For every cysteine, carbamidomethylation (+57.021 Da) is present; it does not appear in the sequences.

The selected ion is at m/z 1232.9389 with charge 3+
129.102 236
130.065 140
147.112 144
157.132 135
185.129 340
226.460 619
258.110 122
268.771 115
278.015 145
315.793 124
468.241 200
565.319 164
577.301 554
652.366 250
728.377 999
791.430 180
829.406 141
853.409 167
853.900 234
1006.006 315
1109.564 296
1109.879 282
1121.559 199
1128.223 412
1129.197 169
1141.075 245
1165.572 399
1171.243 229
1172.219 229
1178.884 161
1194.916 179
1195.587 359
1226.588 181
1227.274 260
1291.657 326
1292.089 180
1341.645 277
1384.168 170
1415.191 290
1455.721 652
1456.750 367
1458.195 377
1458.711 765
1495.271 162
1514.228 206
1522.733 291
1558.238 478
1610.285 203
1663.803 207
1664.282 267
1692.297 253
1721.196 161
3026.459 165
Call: LAEGPIAESFVEGDRN[+0.9840]PPVFDPETHTVTLPEGFK 0.70; or LAEGPIAESFVEGDRNPPVFDPETHTVTLPEGFK as its M+1 isotope 0.05
Neutral mass: 3695.795 Da
Marked peaks (top candidate): 728.377 y13++; 1458.711 y26++; 1455.721 y13; 577.301 y5; 185.129 b2; 1006.006 y18++; 1415.191 y25++; 1341.645 y24++; 1227.274 prec-NH3+++; 1692.297 y31++; 652.366 b7; 129.102 y1-H2O; 1663.803 y30++; 1514.228 y27-H2O++; 468.241 b5; 1121.559 b21++; 791.430 y7; 147.112 y1; 157.132 a2; 258.110 internal AEG

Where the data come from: Experimental condition: organism: Mycobacterium smegmatis; material: cell lysate immunoprecipitate; treatment: anti-FLAG pull-down; time: 12 h growth. Digestion enzyme: trypsin. Data were collected with HCD fragmentation on orbitrap.